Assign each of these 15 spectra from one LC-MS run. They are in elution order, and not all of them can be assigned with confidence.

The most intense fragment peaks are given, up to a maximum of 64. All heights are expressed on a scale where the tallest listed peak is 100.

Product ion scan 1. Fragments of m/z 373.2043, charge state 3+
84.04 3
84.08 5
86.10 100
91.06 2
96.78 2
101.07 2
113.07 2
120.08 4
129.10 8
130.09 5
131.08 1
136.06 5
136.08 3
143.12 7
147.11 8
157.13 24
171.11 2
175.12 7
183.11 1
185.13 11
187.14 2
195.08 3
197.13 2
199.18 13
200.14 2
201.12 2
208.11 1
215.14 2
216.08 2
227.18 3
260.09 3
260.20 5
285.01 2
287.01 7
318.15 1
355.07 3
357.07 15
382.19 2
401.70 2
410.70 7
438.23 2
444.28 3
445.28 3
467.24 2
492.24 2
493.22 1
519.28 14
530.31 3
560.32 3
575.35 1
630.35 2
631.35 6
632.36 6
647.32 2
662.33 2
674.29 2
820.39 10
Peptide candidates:
1. IAIGTSHGAYK (99%)
Molecular formula: C50H80N14O15; Calculated monoisotopic mass: 1116.5928 Da; Specificity: one end was not made by the enzyme
What each peak is:
84.08	imm(K-NH3)
86.10	imm(L/I)
129.10	y(1)-H2O
130.09	y(1)-NH3
136.08	imm(Y)
143.12	int. IG-CO
147.11	y(1)
157.13	a(2)
171.11	int. IG
185.13	b(2)
382.19	y(7) 2+
401.70	y(8)-H2O 2+
410.70	y(8) 2+
438.23	y(4)
467.24	y(9) 2+
662.33	y(6)
820.39	y(8)

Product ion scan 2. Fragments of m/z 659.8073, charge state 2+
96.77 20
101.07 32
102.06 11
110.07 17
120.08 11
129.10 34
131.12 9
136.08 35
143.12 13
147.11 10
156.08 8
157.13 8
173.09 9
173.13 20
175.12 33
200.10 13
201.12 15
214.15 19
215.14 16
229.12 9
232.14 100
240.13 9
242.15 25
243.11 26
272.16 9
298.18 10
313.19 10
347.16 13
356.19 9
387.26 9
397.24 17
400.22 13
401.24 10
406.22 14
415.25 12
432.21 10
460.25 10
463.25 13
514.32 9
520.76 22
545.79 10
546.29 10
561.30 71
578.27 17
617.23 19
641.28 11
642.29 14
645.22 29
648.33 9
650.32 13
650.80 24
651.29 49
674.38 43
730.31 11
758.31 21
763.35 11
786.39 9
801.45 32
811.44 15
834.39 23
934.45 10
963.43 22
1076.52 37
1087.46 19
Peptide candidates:
1. YDDNHITIDGR (99%)
Molecular formula: C55H83N17O21; Calculated monoisotopic mass: 1317.5949 Da; Specificity: one end was not made by the enzyme
What each peak is:
110.07	imm(H)
136.08	imm(Y)
175.12	y(1)
201.12	int. ID-CO
215.14	int. IT
229.12	int. ID
232.14	y(2)
347.16	y(3)
406.22	y(7) 2+
460.25	y(4)
463.25	y(8) 2+
520.76	y(9) 2+
561.30	y(5)
578.27	y(10) 2+
617.23	a(5)
645.22	b(5)
650.80	prec-H2O 2+
651.29	prec-NH3 2+
674.38	y(6)
730.31	a(6)
758.31	b(6)
811.44	y(7)
1087.46	b(9)

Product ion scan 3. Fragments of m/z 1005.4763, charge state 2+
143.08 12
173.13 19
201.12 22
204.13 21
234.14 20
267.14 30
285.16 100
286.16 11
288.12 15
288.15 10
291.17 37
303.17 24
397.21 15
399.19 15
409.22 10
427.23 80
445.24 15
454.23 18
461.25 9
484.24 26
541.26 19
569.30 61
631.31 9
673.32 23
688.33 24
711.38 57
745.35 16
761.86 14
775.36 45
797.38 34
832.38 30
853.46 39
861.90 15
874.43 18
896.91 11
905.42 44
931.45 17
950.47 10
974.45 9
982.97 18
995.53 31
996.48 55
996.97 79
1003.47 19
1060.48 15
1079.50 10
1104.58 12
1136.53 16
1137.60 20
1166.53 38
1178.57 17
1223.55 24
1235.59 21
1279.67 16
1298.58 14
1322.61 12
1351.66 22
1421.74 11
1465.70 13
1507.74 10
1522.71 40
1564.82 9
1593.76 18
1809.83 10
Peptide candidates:
1. SLSEAGNKYEVSGFSYSK[Carbamidomethyl] (45%)
2. SLSEAGNK[Carbamidomethyl]YEVSGFSYSK (20%)
3. SLSEAGNKYE[Carbamidomethyl]VSGFSYSK (5%)
Positional isomers that this scan does not fully resolve.
What each peak is under the best match:
173.13	a(2)
201.12	b(2)
204.13	y(1)
288.12	int. SEA
288.15	b(3)
291.17	y(2)
399.19	b(4)-H2O
454.23	y(3)
541.26	y(4)
688.33	y(5)
745.35	y(6)
761.86	y(13) 2+
797.38	y(14) 2+
832.38	y(7)
861.90	y(15) 2+
896.91	y(16)-NH3 2+
905.42	y(16) 2+
931.45	y(8)
950.47	b(9)
996.48	prec-H2O 2+
996.97	prec-NH3 2+
1060.48	y(9)
1079.50	b(10)
1178.57	b(11)
1223.55	y(10)
1322.61	b(13)
1351.66	y(11)
1465.70	y(12)
1522.71	y(13)
1593.76	y(14)
1809.83	y(16)

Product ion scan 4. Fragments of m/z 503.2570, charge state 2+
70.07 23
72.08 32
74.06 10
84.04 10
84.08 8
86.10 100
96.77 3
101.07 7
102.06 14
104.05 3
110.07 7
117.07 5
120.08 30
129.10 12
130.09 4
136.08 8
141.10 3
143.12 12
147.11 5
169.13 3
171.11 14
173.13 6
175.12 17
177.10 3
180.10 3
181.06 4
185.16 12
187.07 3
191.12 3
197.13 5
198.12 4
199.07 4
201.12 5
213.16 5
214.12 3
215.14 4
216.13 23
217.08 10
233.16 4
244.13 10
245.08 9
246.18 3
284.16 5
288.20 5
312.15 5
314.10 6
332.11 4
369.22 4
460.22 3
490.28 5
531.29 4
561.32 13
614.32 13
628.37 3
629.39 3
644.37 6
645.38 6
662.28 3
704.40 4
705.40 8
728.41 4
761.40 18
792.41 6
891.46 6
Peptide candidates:
1. DESIAMALR (85%)
Molecular formula: C41H72N12O15S; Calculated monoisotopic mass: 1004.4961 Da; Specificity: one end was not made by the enzyme
What each peak is:
84.04	imm(E-H2O)
86.10	imm(L/I)
102.06	imm(E)
104.05	imm(M)
175.12	y(1)
217.08	a(2)
245.08	b(2)
288.20	y(2)
314.10	b(3)-H2O
332.11	b(3)
490.28	y(4)
561.32	y(5)

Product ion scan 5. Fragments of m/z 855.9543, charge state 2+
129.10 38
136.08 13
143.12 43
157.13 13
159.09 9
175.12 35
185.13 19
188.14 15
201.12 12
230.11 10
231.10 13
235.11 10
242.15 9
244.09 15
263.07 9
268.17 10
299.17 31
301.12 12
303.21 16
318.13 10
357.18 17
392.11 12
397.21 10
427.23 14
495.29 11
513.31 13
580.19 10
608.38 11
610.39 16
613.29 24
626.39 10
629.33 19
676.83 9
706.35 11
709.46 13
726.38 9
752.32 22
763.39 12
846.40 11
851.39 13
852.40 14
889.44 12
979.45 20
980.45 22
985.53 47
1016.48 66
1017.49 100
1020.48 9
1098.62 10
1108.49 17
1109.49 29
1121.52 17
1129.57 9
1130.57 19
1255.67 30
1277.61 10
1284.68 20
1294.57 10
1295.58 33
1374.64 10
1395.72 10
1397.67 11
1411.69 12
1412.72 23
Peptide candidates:
1. [Carbamidomethyl]-IQQGEIPDILEDKR (35%)
What each peak is:
143.12	a(1)
175.12	y(1)
299.17	b(2)
303.21	y(2)
397.21	int. GEIP
427.23	b(3)
613.29	b(5)
726.38	b(6)
985.53	y(8)
1098.62	y(9)
1284.68	y(11)
1395.72	y(12)-NH3
1412.72	y(12)

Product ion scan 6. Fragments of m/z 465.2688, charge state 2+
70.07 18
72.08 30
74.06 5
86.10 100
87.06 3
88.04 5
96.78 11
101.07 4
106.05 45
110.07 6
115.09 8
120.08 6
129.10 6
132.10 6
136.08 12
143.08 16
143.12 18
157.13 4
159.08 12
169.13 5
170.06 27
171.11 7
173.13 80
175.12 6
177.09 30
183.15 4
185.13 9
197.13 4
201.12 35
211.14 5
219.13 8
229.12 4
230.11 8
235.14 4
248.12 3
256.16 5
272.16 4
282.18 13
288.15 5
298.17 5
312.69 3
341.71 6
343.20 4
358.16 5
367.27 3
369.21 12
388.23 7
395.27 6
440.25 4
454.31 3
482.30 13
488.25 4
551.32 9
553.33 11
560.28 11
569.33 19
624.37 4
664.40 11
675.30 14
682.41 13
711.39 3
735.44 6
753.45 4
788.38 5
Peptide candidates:
1. TVSPLALAAS (99%)
Molecular formula: C41H72N10O14; Calculated monoisotopic mass: 928.5229 Da; Specificity: one end was not made by the enzyme
What each peak is:
70.07	imm(P)
72.08	imm(V)
74.06	a(1)
86.10	imm(L/I)
88.04	y(1)-H2O
106.05	y(1)
115.09	int. AA-CO
143.08	int. AA
157.13	int. LA-CO
159.08	y(2)-H2O
173.13	a(2)
177.09	y(2)
183.15	int. PL-CO
185.13	int. LA
201.12	b(2)
211.14	int. PL
230.11	y(3)-H2O
248.12	y(3)
256.16	int. ALA
282.18	int. PLA
288.15	b(3)
298.17	int. SPL
343.20	y(4)-H2O
369.21	int. SPLA
395.27	int. PLAL
551.32	b(6)-H2O
569.33	b(6)
624.37	y(7)-H2O
664.40	b(7)-H2O
682.41	b(7)
711.39	y(8)-H2O
735.44	b(8)-H2O
753.45	b(8)

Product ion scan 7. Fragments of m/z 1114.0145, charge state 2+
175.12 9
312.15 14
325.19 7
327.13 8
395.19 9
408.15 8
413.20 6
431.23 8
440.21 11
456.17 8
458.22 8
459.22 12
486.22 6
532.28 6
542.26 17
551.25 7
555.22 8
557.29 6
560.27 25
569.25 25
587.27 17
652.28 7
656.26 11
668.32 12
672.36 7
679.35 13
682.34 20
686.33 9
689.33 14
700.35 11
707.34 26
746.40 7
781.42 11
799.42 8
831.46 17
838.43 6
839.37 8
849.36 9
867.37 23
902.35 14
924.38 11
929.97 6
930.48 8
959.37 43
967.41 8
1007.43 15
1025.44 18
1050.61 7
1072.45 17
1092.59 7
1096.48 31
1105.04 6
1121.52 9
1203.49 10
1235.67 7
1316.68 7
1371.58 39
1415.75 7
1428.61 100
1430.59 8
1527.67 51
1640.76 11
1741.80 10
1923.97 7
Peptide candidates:
1. IEDGATIVGPAMIGPSC[Carbamidomethyl]HIC[Carbamidomethyl]E (90%)
Molecular formula: C93H151N25O32S3; Calculated monoisotopic mass: 2226.0119 Da; Specificity: one end was not made by the enzyme
What each peak is:
325.19	int. VGPA
458.22	a(5)
486.22	b(5)
569.25	b(6)-H2O
587.27	b(6)
672.36	a(7)
682.34	b(7)-H2O
700.35	b(7)
781.42	b(8)-H2O
799.42	b(8)
838.43	b(9)-H2O
902.35	y(7)
959.37	y(8)
1072.45	y(9)
1203.49	y(10)
1371.58	y(12)
1428.61	y(13)
1527.67	y(14)
1640.76	y(15)
1741.80	y(16)

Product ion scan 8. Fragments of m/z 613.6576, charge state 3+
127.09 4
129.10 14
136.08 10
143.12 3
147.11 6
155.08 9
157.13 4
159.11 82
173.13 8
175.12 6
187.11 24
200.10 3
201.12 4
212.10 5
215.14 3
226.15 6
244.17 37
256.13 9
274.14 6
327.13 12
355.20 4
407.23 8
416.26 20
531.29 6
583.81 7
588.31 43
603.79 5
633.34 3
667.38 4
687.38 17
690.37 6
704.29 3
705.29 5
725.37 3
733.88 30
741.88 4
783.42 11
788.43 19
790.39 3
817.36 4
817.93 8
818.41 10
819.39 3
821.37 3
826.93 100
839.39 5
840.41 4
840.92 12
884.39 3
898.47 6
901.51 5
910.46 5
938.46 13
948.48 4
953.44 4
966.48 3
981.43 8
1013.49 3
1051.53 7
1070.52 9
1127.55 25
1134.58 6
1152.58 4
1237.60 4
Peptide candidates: no reliable match

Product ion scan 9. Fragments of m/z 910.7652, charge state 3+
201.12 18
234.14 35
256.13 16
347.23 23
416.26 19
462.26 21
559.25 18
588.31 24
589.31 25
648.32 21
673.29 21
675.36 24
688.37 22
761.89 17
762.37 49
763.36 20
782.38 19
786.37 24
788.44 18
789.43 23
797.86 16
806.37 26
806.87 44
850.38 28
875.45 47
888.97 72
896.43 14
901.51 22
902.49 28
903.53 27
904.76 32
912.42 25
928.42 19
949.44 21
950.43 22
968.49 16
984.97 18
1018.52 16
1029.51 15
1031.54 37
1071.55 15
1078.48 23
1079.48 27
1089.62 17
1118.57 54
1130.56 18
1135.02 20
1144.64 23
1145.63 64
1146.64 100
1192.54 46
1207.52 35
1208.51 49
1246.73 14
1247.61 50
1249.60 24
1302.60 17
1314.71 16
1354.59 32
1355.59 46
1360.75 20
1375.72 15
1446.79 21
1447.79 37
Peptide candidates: unassigned

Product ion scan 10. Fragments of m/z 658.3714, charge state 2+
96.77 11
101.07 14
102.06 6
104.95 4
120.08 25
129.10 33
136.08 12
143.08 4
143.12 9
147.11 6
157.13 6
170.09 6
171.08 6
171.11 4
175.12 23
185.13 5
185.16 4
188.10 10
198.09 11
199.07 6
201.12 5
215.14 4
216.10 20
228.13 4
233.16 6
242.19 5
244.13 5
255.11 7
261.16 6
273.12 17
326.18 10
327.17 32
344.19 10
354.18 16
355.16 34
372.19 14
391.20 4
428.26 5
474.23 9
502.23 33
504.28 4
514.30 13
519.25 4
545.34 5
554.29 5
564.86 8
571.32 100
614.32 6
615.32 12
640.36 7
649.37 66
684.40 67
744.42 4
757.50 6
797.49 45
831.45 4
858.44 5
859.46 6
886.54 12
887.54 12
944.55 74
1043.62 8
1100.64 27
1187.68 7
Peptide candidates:
1. QSGVFLIGPLER (99%)
Molecular formula: C60H98N16O17; Calculated monoisotopic mass: 1314.7296 Da; Specificity: one end was not made by the enzyme
What each peak is:
101.07	a(1)
102.06	imm(E)
120.08	imm(F)
143.12	int. IG-CO
171.11	int. IG
175.12	y(1)
188.10	a(2)
198.09	b(2)-H2O
199.07	b(2)-NH3
216.10	b(2)
233.16	int. FL-CO
244.13	int. SGV
255.11	b(3)-H2O
261.16	int. FL
273.12	b(3)
344.19	a(4)
354.18	b(4)-H2O
355.16	b(4)-NH3
372.19	b(4)
391.20	int. SGVF
502.23	b(5)-NH3
514.30	y(4)
519.25	b(5)
554.29	y(5)-NH3
571.32	y(5)
614.32	b(6)-H2O
615.32	b(6)-NH3
649.37	prec-H2O 2+
684.40	y(6)
797.49	y(7)
944.55	y(8)
1043.62	y(9)
1100.64	y(10)
1187.68	y(11)

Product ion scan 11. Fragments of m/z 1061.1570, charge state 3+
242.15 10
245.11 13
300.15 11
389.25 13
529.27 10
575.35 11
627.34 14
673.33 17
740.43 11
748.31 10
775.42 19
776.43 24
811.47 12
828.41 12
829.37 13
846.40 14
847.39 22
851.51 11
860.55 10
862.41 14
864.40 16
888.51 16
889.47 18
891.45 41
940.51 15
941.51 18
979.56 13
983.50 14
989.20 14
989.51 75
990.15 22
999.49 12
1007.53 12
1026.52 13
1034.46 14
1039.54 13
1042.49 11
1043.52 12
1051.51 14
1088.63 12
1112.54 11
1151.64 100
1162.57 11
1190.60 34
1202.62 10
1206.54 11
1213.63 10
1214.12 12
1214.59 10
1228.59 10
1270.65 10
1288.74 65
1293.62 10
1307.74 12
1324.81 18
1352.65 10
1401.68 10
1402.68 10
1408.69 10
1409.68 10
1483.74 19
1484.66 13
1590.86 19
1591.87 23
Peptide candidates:
1. IVDGELLAEGDPSSC[Carbamidomethyl]C[Carbamidomethyl]GEVEAVDSNSVTLR at M+3 (90%)
Molecular formula: C129H212N36O53S2; Calculated monoisotopic mass: 3177.4442 Da
What each peak is:
389.25	y(3)
575.35	y(5)
627.34	b(6)
740.43	b(7)
776.43	y(7)
811.47	b(8)
891.45	y(8)
940.51	b(9)
941.51	b(9) isotope
1112.54	b(11)
1190.60	y(11)
1401.68	y(13)-NH3
1402.68	y(13)-NH3 isotope

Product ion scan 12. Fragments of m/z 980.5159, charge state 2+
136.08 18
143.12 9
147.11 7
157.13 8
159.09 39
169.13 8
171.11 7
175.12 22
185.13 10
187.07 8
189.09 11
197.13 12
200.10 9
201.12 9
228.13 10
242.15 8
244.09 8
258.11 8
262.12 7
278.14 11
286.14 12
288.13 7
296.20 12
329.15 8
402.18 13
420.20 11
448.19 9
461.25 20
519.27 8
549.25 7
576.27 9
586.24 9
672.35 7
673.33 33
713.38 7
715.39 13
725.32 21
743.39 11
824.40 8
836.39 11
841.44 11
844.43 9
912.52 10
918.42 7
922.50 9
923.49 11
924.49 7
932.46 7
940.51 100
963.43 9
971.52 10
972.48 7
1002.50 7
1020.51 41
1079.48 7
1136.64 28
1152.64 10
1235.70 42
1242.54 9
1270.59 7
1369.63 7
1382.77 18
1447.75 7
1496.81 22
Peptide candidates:
1. KLIDQDQVPVVFGGWTSA (90%)
Molecular formula: C90H138N22O27; Calculated monoisotopic mass: 1959.0102 Da; Specificity: one end was not made by the enzyme
What each peak is:
159.09	imm(W)
169.13	int. VP-CO
189.09	int. TS
197.13	int. VP
228.13	int. QV
262.12	int. FGG
278.14	y(3)
288.13	int. WT
296.20	int. VPV
402.18	int. GGWT
448.19	int. FGGW
713.38	b(6)
725.32	y(7)
824.40	y(8)
841.44	b(7)
912.52	a(8)
922.50	b(8)-H2O
923.49	b(8)-NH3
940.51	b(8)
971.52	prec-H2O 2+
1002.50	y(10)-H2O
1020.51	y(10)
1136.64	b(10)
1235.70	b(11)
1382.77	b(12)
1496.81	b(14)

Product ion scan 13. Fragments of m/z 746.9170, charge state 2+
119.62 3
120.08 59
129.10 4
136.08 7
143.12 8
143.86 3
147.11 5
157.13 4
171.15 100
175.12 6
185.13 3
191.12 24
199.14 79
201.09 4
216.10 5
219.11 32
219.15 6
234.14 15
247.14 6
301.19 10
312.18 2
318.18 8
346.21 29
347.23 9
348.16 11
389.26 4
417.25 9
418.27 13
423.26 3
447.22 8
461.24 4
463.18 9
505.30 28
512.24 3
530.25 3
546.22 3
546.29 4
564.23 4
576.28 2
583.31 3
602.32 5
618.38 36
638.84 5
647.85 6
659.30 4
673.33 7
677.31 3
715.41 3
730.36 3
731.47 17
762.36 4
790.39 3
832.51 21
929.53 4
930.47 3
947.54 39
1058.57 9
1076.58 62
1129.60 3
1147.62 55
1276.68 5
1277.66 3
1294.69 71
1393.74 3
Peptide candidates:
1. VVFAEDTILSALSK (99%)
Molecular formula: C68H113N15O22; Calculated monoisotopic mass: 1491.8185 Da; Specificity: one end was not made by the enzyme
What each peak is:
120.08	imm(F)
129.10	y(1)-H2O
147.11	y(1)
157.13	int. AL-CO
171.15	a(2)
185.13	int. AL
191.12	int. FA-CO
199.14	b(2)
201.09	int. AE
219.11	int. FA
219.15	int. VF-CO
234.14	y(2)
247.14	int. VF
318.18	int. VFA
346.21	b(3)
347.23	y(3)
348.16	int. FAE
389.26	a(4)
417.25	b(4)
418.27	y(4)
447.22	int. VFAE
463.18	int. FAED
505.30	y(5)
546.29	b(5)
618.38	y(6)
638.84	y(12)-H2O 2+
647.85	y(12) 2+
731.47	y(7)
762.36	b(7)
832.51	y(8)
929.53	y(9)-H2O
947.54	y(9)
1058.57	y(10)-H2O
1076.58	y(10)
1147.62	y(11)
1276.68	y(12)-H2O
1277.66	y(12)-NH3
1294.69	y(12)

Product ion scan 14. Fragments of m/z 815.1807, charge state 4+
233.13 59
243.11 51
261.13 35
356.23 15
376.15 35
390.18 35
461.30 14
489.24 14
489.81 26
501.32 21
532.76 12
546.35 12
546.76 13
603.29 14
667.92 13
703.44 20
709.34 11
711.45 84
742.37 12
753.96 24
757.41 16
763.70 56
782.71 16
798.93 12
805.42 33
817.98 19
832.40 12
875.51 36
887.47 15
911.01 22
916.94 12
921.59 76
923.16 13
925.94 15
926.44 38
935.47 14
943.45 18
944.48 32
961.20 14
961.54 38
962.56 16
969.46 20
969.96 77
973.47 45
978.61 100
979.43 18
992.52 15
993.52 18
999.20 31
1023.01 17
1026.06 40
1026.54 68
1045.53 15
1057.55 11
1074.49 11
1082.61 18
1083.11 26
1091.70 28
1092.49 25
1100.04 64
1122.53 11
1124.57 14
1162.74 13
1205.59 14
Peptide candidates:
1. M[Oxidation]LDLSC[Carbamidomethyl]DKIIETADQTAATAIGPIPLPTKR at M+2 (99%)
Molecular formula: C140H239N37O47S2; Calculated monoisotopic mass: 3254.6891 Da
What each peak is:
233.13	a(2)
261.13	b(2)
356.23	y(6) 2+
376.15	b(3)
461.30	y(8) 2+
489.24	b(4)
489.81	y(9) 2+
501.32	y(4)
546.35	y(10) 2+
546.76	b(9) 2+
603.29	b(10) 2+
667.92	y(13) 2+
703.44	y(14) 2+
709.34	b(12)-H2O 2+
711.45	y(6)
753.96	y(15) 2+
817.98	y(16) 2+
875.51	y(17) 2+
911.01	y(18) 2+
916.94	b(16)-H2O 2+
921.59	y(8)
923.16	y(26) 3+
925.94	b(16) 2+
926.44	b(16) 2+ isotope
961.54	y(19) 2+
978.61	y(9)
979.43	b(8)
999.20	y(28) 3+
1026.06	y(20) 2+
1074.49	b(9)-H2O
1082.61	y(21) 2+
1083.11	y(21) 2+ isotope
1091.70	y(10)
1092.49	b(9)
1162.74	y(11)
1205.59	b(10)

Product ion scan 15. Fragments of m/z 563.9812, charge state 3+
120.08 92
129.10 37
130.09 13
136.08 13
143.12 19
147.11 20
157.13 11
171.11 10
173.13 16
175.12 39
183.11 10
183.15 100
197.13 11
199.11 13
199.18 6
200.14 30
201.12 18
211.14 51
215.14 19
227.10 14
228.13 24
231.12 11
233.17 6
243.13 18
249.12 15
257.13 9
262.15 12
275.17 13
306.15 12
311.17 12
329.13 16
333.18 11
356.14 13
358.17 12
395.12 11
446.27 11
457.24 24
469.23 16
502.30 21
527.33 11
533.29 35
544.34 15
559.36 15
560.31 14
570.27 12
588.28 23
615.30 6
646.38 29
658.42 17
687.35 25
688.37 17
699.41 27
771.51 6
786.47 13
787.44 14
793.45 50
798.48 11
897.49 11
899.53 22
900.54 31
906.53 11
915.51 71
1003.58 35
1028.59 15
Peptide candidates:
1. TGAQVMVPLFLSIGEK (85%)
2. TGAQVMVPLFISIGEK (15%)
The I/L forms fit the peaks equally well.
Molecular formula: C77H128N18O22S; Calculated monoisotopic mass: 1688.9171 Da; Specificity: one end was not made by the enzyme
What each peak is under the best match:
120.08	imm(F)
129.10	y(1)-H2O
130.09	y(1)-NH3
147.11	y(1)
257.13	int. GAQ
333.18	y(3)
358.17	b(4)
446.27	y(4)
457.24	b(5)
502.30	y(9) 2+
533.29	y(5)
570.27	b(6)-H2O
588.28	b(6)
646.38	y(6)
687.35	b(7)
793.45	y(7)
897.49	b(9)
906.53	y(8)
1003.58	y(9)

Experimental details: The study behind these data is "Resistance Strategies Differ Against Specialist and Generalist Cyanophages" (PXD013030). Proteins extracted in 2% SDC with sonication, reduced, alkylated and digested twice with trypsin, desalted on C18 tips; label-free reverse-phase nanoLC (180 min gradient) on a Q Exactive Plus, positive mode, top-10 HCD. Sample details: organism: Synechococcus; treatment: cyanophage infection. The sample was digested using trypsin. Fragmented using HCD.